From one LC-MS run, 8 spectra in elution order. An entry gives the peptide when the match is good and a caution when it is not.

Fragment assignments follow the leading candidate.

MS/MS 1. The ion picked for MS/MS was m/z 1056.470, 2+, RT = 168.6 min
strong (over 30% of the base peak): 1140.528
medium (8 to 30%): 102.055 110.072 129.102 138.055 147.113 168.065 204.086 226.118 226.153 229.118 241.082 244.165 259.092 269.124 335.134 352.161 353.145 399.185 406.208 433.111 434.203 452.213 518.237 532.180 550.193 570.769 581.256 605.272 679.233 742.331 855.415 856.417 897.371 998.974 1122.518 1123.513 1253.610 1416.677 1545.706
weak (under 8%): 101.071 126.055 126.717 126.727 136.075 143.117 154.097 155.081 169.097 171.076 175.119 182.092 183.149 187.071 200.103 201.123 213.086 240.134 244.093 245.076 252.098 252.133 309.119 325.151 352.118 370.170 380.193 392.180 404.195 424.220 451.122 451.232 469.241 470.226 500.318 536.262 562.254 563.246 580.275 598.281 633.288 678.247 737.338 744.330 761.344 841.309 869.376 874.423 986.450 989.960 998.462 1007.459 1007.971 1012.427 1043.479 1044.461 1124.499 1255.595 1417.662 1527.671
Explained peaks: 147.113 -> y1 +K | 244.165 -> y2 +P | 404.195 -> y3 +C(+57.02) | 518.237 -> y4 +N | 605.272 -> y5 +S | 742.331 -> y6 +H | 855.415 -> y7 +L | 986.450 -> y8 +M | 1043.479 -> y9 +G | 1140.528 -> y10 +P | 570.769 -> y10++ | 1253.610 -> y11 +L | 1416.677 -> y12 +Y | 1545.706 -> y13 +E | 200.103 -> b2 +QA | 129.102 -> y1-H2O | 226.153 -> y2-H2O | 1122.518 -> y10-H2O | 1123.513 -> y10-NH3 | 562.254 -> y10-NH3++ | 182.092 -> b2-H2O | 269.124 -> b3-H3PO4 | 370.170 -> b4-H3PO4 | 451.122 -> b4-NH3 | 469.241 -> b5-H3PO4 | 550.193 -> b5-NH3 | 598.281 -> b6-H3PO4 | 678.247 -> b6-H2O | 679.233 -> b6-NH3 | 761.344 -> b7-H3PO4 | 841.309 -> b7-H2O | 874.423 -> b8-H3PO4 | 101.071 -> a1 | 155.081 -> internal PG | 201.123 -> internal TV | 229.118 -> internal VE | 392.180 -> internal VEY | 536.262 -> internal PGMLH | 102.055 -> E immonium | 110.072 -> H immonium | 136.075 -> Y immonium | 856.417 -> y7 isotope
First choice: QAS(+79.97)TVEYLPGMLHSNC(+57.02)PK
Confidence: leaning
Not ruled out: QAST(+79.97)VEYLPGMLHSNC(+57.02)PK (doubtful)

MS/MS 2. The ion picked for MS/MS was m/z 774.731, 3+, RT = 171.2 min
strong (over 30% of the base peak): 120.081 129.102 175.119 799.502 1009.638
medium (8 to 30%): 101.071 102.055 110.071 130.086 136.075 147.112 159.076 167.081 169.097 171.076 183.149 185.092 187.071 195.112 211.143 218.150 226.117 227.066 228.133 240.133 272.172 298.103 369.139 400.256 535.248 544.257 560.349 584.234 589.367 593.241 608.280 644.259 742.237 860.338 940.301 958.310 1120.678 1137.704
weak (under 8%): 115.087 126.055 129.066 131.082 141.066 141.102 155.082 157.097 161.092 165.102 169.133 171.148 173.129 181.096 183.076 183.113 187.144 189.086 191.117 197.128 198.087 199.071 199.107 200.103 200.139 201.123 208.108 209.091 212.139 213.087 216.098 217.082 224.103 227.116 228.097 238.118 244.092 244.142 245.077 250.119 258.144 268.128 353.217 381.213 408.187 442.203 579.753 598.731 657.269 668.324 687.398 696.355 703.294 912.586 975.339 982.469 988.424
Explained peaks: 175.119 -> y1 +R | 589.367 -> y5 | 799.502 -> y7 +PI | 400.256 -> y7++ | 912.586 -> y8 +L | 1009.638 -> y9 +P | 1137.704 -> y10 +Q | 244.142 -> b2 +SR | 742.237 -> b6 | 958.310 -> b8 +SE | 593.241 -> b10++ +KV | 657.269 -> b11++ +Q | 1120.678 -> y10-NH3 | 560.349 -> y10-H2O++ | 227.116 -> b2-NH3 | 442.203 -> b4-H3PO4 | 644.259 -> b6-H3PO4 | 860.338 -> b8-H3PO4 | 940.301 -> b8-H2O | 988.424 -> b9-H3PO4 | 544.257 -> b10-H3PO4++ | 584.234 -> b10-H2O++ | 608.280 -> b11-H3PO4++ | 101.071 -> Q immonium | 102.055 -> E immonium
First choice: SRS(+79.97)ESDSEKVQPLPISTIIR
Confidence: tentative
Not ruled out: SRSES(+79.97)DSEKVQPLPISTIIR (doubtful); S(+79.97)RSESDSEKVQPLPISTIIR (doubtful)

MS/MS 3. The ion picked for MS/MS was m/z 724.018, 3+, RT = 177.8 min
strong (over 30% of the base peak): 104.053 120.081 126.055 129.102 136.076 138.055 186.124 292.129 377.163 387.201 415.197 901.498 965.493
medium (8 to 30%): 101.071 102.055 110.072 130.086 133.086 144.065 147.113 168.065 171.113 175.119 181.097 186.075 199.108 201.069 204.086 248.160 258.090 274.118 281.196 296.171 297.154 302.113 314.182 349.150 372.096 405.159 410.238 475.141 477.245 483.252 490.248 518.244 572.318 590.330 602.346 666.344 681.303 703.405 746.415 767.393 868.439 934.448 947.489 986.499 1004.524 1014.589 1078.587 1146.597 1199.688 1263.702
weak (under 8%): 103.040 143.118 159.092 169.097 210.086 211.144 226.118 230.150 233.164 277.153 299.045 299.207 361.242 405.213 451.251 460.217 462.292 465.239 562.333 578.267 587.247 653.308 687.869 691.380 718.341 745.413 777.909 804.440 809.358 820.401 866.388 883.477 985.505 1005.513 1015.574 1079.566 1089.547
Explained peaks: 147.113 -> y1 +K | 248.160 -> y2 +T | 361.242 -> y3 +I | 462.292 -> y4 +T | 666.344 -> y6 +GM(+15.99) | 767.393 -> y7 +T | 868.439 -> y8 +T | 965.493 -> y9 +P | 483.252 -> y9++ | 1078.587 -> y10 +L | 1263.702 -> y12 +GK | 777.909 -> y14++ +YQ | 299.045 -> b2 +MS(+79.97) | 129.102 -> y1-H2O | 130.086 -> y1-NH3 | 230.150 -> y2-H2O | 602.346 -> y6-CH4SO | 804.440 -> y8-CH4SO | 901.498 -> y9-CH4SO | 947.489 -> y9-H2O | 451.251 -> y9-CH4SO++ | 687.869 -> y13-NH3++ | 201.069 -> b2-H3PO4 | 258.090 -> b3-H3PO4 | 405.159 -> b4-H3PO4 | 518.244 -> b5-H3PO4 | 681.303 -> b6-H3PO4 | 809.358 -> b7-H3PO4 | 866.388 -> b8-H3PO4 | 718.341 -> parent-NH3+++ | 299.207 -> internal GKL | 314.182 -> internal QGK | 349.150 -> internal YQG | 372.096 -> internal S(+79.97)GF | 405.213 -> internal IYQ | 477.245 -> internal YQGK | 101.071 -> Q immonium | 104.053 -> M immonium | 120.081 -> F immonium | 136.076 -> Y immonium
First choice: MS(+79.97)GFIYQGKLPTTGM(+15.99)TITK
Confidence: confident
PTMs: phosphorylation on S2 and oxidation on M15 | Molecular formula: C93H153N22O31PS2 | Intensity explained: 49% | Residues the ladder does not order: M1-S2, G3-I5, Y6-Q7, G8-K9, G14-M15

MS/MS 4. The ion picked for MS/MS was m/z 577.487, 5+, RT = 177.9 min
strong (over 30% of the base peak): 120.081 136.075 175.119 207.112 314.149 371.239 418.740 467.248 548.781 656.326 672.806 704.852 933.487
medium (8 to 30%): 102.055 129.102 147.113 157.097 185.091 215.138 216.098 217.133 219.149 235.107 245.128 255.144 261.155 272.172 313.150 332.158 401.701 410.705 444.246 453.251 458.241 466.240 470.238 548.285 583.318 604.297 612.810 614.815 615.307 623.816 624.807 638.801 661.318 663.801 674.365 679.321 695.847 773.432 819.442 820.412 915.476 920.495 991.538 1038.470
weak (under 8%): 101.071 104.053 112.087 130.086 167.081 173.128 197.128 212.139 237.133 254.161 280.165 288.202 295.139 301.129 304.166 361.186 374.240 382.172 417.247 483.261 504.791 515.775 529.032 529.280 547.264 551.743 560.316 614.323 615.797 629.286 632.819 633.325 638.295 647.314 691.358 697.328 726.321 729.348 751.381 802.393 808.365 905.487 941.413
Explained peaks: 175.119 -> y1 +R | 272.172 -> y2 +P | 371.239 -> y3 +V | 583.318 -> y5 +PD | 418.740 -> y7++ +PR | 483.261 -> y8++ +E | 548.781 -> y9++ +M | 612.810 -> y10++ +Q | 656.326 -> y11++ +S | 704.852 -> y12++ +P | 470.238 -> y12+++ | 614.323 -> b5 | 751.381 -> b6 +H | 638.295 -> b10++ | 254.161 -> y2-H2O | 255.144 -> y2-NH3 | 819.442 -> y7-NH3 | 604.297 -> y10-NH3++ | 695.847 -> y12-H2O++ | 820.412 -> b7-H3PO4 | 410.705 -> b7-H3PO4++ | 933.487 -> b8-H3PO4 | 467.248 -> b8-H3PO4++ | 515.775 -> b9-H3PO4++ | 629.286 -> b10-H2O++ | 632.819 -> b11-H3PO4++ | 672.806 -> b11-H2O++ | 729.348 -> b12-H2O++ | 102.055 -> a1 | 215.138 -> a2 | 157.097 -> internal PS-CO | 167.081 -> internal PS-H2O | 185.091 -> internal PS | 197.128 -> internal VP | 207.112 -> internal FS-CO | 216.098 -> internal TN | 217.133 -> internal PF-CO | 235.107 -> internal FS | 245.128 -> internal PF | 295.139 -> internal PSQ-H2O | 313.150 -> internal PSQ | 314.149 -> internal PFS-H2O | 332.158 -> internal PFS | 466.240 -> internal PRPD | 101.071 -> Q immonium | 104.053 -> M immonium | 112.087 -> R-NH3 immonium | 120.081 -> F immonium | 633.325 -> b11-H3PO4++ isotope | 638.801 -> b10++ isotope
First choice: ELTNRHS(+79.97)LPFSLPSQMEPRPDVPR
Confidence: fairly confident
PTMs: phosphorylation on S7 | Molecular formula: C122H196N37O40PS | Intensity explained: 64% | Residues the ladder does not order: E1-R5, S7-F10, S11-L12, P18-R19, P20-D21

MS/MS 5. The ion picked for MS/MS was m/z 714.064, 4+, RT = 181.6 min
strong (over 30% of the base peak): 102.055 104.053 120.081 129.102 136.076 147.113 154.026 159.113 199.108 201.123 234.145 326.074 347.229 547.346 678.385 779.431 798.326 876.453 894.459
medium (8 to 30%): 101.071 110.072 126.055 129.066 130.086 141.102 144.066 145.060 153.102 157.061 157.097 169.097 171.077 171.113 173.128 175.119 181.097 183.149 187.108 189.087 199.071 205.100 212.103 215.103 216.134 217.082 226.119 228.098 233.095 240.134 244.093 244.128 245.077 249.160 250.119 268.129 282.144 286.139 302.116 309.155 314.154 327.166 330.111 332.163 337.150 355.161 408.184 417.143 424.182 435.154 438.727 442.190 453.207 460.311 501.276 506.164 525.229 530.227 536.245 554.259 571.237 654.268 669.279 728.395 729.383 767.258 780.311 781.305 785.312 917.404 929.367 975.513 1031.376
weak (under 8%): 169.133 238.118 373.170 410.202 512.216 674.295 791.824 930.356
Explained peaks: 147.113 -> y1 +K | 234.145 -> y2 +S | 347.229 -> y3 +L | 460.311 -> y4 +L | 547.346 -> y5 +S | 678.385 -> y6 +M | 779.431 -> y7 +T | 894.459 -> y8 +D | 145.060 -> b2 +SG | 326.074 -> b3 +T(+79.97) | 767.258 -> b7 | 129.102 -> y1-H2O | 130.086 -> y1-NH3 | 216.134 -> y2-H2O | 876.453 -> y8-H2O | 438.727 -> y8-H2O++ | 975.513 -> y9-H2O | 228.098 -> b3-H3PO4 | 506.164 -> b5-H2O | 554.259 -> b6-H3PO4 | 669.279 -> b7-H3PO4 | 798.326 -> b8-H3PO4 | 929.367 -> b9-H3PO4 | 268.129 -> internal PTS-H2O | 286.139 -> internal PTS | 309.155 -> internal PTQ-H2O | 314.154 -> internal MSL-H2O | 327.166 -> internal PTQ | 332.163 -> internal MSL | 373.170 -> internal PTSS | 435.154 -> internal DTMS | 442.190 -> internal PTQD | 571.237 -> internal PTQDE | 101.071 -> Q immonium | 102.055 -> E immonium | 104.053 -> M immonium
First choice: SGT(+79.97)PTQDEMMDKPTSSSVDTMSLLSK
Confidence: fairly confident
PTMs: phosphorylation on T3 | Molecular formula: C112H190N29O49PS3 | Intensity explained: 53% | Residues the ladder does not order: S1-G2, P4-D7, E8-V18

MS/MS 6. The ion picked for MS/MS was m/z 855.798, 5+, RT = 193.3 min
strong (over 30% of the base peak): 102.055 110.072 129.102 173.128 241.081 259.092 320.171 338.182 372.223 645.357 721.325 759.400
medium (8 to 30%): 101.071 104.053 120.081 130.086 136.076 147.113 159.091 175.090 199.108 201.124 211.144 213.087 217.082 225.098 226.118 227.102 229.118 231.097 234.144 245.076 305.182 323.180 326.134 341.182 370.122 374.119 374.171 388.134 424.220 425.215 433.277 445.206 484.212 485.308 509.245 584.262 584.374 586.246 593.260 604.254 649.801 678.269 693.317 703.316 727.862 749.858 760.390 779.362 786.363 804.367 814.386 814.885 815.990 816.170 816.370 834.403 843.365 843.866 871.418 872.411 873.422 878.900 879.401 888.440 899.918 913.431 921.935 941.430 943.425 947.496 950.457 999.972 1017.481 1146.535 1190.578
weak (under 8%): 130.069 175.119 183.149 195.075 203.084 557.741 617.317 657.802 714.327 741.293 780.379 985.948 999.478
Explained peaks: 147.113 -> y1 +K | 234.144 -> y2 +S | 305.182 -> y3 +A | 433.277 -> y4 +K | 645.357 -> y6 +PD | 323.180 -> y6++ | 759.400 -> y7 +N | 888.440 -> y8 +E | 1017.481 -> y9 +E | 509.245 -> y9++ | 1146.535 -> y10 +E | 921.935 -> y16++ | 201.124 -> b2 +SI | 338.182 -> b3 +H | 425.215 -> b4 +S | 703.316 -> b6 +FM | 804.367 -> b7 +T | 941.430 -> b8 +H | 584.262 -> b10++ +PE | 657.802 -> b11++ +F | 693.317 -> b12++ +A | 749.858 -> b13++ +I | 814.386 -> b14++ +E | 878.900 -> b15++ +E | 943.425 -> b16++ +E | 999.972 -> b17++ +L | 129.102 -> y1-H2O | 130.086 -> y1-NH3 | 871.418 -> y8-NH3 | 999.478 -> y9-H2O | 913.431 -> y16-NH3++ | 320.171 -> b3-H2O | 786.363 -> b7-H2O | 173.128 -> a2 | 183.149 -> internal LP-CO | 199.108 -> internal PE-CO | 211.144 -> internal LP | 213.087 -> internal PD | 217.082 -> internal DE-CO | 225.098 -> internal HS | 227.102 -> internal PE | 229.118 -> internal LD | 231.097 -> internal EE-CO | 241.081 -> internal EE-H2O | 245.076 -> internal DE | 259.092 -> internal EE | 341.182 -> internal PDK | 370.122 -> internal EEE-H2O | 374.119 -> internal DEE | 374.171 -> internal PEF | 388.134 -> internal EEE | 445.206 -> internal PEFA | 102.055 -> E immonium | 104.053 -> M immonium | 110.072 -> H immonium | 120.081 -> F immonium | 814.885 -> b14++ isotope | 879.401 -> b15++ isotope
First choice: SIHSFMTHPEFAIEEELPRT(+79.97)PLLDEEEEENPDKASK
Confidence: confident
PTMs: phosphorylation on T20 | Molecular formula: C183H281N46O68PS | Intensity explained: 70% | Residues the ladder does not order: S1-I2, F5-M6, P9-E10, P18-T20, P21-E26, P31-D32

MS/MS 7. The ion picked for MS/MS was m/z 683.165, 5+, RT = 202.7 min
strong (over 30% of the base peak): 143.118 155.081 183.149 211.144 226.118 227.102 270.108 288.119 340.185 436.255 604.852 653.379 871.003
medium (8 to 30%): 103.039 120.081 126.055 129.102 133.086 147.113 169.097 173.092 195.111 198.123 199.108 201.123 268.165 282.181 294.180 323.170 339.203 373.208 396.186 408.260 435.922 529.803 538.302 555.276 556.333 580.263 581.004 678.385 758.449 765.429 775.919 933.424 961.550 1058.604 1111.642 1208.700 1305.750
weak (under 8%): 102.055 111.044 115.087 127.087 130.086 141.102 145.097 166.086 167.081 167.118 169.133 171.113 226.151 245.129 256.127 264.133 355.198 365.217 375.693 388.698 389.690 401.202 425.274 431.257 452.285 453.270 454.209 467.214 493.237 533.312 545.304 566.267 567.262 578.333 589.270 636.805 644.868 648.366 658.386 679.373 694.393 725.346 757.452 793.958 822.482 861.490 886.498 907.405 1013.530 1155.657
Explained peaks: 147.113 -> y1 +K | 431.257 -> y4 +GNI | 545.304 -> y5 +N | 658.386 -> y6 +I | 757.452 -> y7 +V | 886.498 -> y8 +E | 1111.642 -> y10 +PK | 1208.700 -> y11 +P | 604.852 -> y11++ | 1305.750 -> y12 +P | 653.379 -> y12++ | 435.922 -> y12+++ | 758.449 -> y14++ +PL | 793.958 -> y15++ +A | 822.482 -> y16++ +G | 871.003 -> y17++ +P | 581.004 -> y17+++ | 171.113 -> b2 +GI | 268.165 -> b3 +P | 452.285 -> b5 +LA | 129.102 -> y1-H2O | 130.086 -> y1-NH3 | 644.868 -> y12-NH3++ | 143.118 -> a2 | 226.118 -> internal PGA | 282.181 -> internal PLA | 323.170 -> internal PGAP | 339.203 -> internal LPGA | 340.185 -> internal PEL | 355.198 -> internal PKE | 436.255 -> internal PGAPL | 453.270 -> internal PELL | 555.276 -> internal PLATGD | 648.366 -> internal PPPKEV | 102.055 -> E immonium
First choice: GIPLATGDTS(+79.97)PEPELLPGAPLPPPKEVINGNIK
Confidence: leaning
Not ruled out: GIPLAT(+79.97)GDTSPEPELLPGAPLPPPKEVINGNIK (doubtful); GIPLATGDT(+79.97)SPEPELLPGAPLPPPKEVINGNIK (doubtful)

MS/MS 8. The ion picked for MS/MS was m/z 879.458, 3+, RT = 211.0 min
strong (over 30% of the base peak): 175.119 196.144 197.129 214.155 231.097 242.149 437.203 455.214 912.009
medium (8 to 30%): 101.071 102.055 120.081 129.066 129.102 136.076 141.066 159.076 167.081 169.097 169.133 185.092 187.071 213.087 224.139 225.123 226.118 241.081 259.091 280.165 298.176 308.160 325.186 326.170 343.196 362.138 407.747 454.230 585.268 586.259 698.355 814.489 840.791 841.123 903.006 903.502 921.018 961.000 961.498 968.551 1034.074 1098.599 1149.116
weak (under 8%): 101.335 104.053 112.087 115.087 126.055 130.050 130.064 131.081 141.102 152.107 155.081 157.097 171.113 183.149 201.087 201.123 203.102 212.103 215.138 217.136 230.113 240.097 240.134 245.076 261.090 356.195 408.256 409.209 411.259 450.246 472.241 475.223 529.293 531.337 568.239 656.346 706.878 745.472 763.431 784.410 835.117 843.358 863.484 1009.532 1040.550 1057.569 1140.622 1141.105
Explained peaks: 175.119 -> y1 +R | 531.337 -> y4 +SLR | 745.472 -> y6 +LT | 961.000 -> y17++ | 242.149 -> b2 +QL | 343.196 -> b3 +T | 472.241 -> b4 +E | 814.489 -> y7-H3PO4 | 407.747 -> y7-H3PO4++ | 1057.569 -> y10-H3PO4 | 529.293 -> y10-H3PO4++ | 706.878 -> y13-H3PO4++ | 763.431 -> y14-H3PO4++ | 863.484 -> y16-H3PO4++ | 912.009 -> y17-H3PO4++ | 968.551 -> y18-H3PO4++ | 1034.074 -> y19-H3PO4++ | 1098.599 -> y20-H3PO4++ | 1149.116 -> y21-H3PO4++ | 224.139 -> b2-H2O | 225.123 -> b2-NH3 | 325.186 -> b3-H2O | 326.170 -> b3-NH3 | 454.230 -> b4-H2O | 455.214 -> b4-NH3 | 585.268 -> b5-H2O | 586.259 -> b5-NH3 | 698.355 -> b6-H2O | 101.071 -> a1 | 214.155 -> a2 | 129.066 -> internal GA | 157.097 -> internal PS-CO | 159.076 -> internal AD-CO | 167.081 -> internal PS-H2O | 171.113 -> internal LG | 185.092 -> internal PS | 187.071 -> internal AD | 197.129 -> internal LT-H2O | 201.123 -> internal SI | 203.102 -> internal TE-CO | 213.087 -> internal TE-H2O | 215.138 -> internal LT | 231.097 -> internal TE | 261.090 -> internal EM | 280.165 -> internal LPS-H2O | 298.176 -> internal LPS | 356.195 -> internal LNQ | 362.138 -> internal TEM | 411.259 -> internal LPSI | 475.223 -> internal LTEM | 102.055 -> E immonium | 104.053 -> M immonium | 112.087 -> R-NH3 immonium | 961.498 -> y17++ isotope
First choice: QLTEMLPSILNQLGADS(+79.97)LTSLRR
Confidence: leaning
Not ruled out: QLTEMLPSILNQLGADSLT(+79.97)SLRR (doubtful)

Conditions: Derived from Homo sapiens. Phosphoproteomics of human multiple myeloma cell lines to study RAS-related signaling. Here two lines, MM.1S and AMO-1, are profiled in three biological replicates each, label-free. Experimental condition: health: multiple myeloma; strain: AMO-1; extract: phosphopeptide enrichment (Fe3+-IMAC). For digestion, trypsin was used. The mass spectrometer used was Q Exactive Plus, with HCD as the fragmentation method.